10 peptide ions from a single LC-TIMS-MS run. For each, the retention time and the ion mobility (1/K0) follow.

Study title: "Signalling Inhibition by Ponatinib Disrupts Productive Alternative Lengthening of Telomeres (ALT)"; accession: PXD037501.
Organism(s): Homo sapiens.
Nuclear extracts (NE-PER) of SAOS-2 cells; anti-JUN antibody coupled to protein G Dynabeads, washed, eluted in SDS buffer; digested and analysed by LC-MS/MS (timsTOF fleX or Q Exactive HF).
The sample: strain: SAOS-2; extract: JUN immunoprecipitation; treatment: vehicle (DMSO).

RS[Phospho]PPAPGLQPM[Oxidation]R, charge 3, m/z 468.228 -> 1/K0 0.711, RT 19.9 min
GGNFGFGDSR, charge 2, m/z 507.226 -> 1/K0 0.787, RT 25.1 min
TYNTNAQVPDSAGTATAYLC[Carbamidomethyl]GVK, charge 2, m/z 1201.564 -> 1/K0 1.208, RT 56.4 min
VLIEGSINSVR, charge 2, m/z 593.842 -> 1/K0 0.892, RT 39.0 min
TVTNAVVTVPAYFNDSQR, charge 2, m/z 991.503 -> 1/K0 1.112, RT 62.2 min
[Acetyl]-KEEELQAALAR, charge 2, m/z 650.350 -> 1/K0 0.916, RT 33.1 min
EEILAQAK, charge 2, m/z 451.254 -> 1/K0 0.763, RT 18.9 min
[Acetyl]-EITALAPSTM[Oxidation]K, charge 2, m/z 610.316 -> 1/K0 0.859, RT 43.2 min
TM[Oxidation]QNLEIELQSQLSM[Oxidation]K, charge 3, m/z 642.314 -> 1/K0 0.857, RT 59.1 min
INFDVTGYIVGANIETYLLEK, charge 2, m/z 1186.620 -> 1/K0 1.224, RT 88.2 min